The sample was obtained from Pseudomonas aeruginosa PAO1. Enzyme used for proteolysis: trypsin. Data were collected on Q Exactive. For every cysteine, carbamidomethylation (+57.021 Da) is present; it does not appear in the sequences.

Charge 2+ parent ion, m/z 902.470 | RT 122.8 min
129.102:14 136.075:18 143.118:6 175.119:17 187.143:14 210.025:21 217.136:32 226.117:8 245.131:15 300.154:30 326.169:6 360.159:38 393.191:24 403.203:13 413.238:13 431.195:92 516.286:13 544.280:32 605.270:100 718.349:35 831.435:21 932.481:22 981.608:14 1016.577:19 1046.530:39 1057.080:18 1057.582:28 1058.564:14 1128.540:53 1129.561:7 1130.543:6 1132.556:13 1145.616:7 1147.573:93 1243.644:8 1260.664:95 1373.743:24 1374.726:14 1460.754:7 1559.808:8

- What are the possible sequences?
  MIDAILTNTLLPDMSR
Posterior probability: 99%
Next best: none

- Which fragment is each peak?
  175.119 → y1
217.136 → a2
245.131 → b2
300.154 → internal-IDA
326.169 → internal-LPD
360.159 → b3
393.191 → y3
403.203 → a4
413.238 → internal-IDAI
431.195 → b4
516.286 → a5
544.280 → b5
605.270 → y5
718.349 → y6
831.435 → y7
932.481 → y8
1046.530 → y9
1129.561 → y10-H2O
1130.543 → y10-NH3
1147.573 → y10
1243.644 → y11-NH3
1260.664 → y11
1373.743 → y12
1559.808 → y14

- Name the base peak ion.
  What appears at m/z 605.270 is y5, namely the last 5 residues (PDMSR), charge 1+.

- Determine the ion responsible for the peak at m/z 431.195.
  That peak, m/z 431.195, is b4: the first 4 residues (MIDA), charge 1+.

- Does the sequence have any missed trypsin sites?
  None were missed.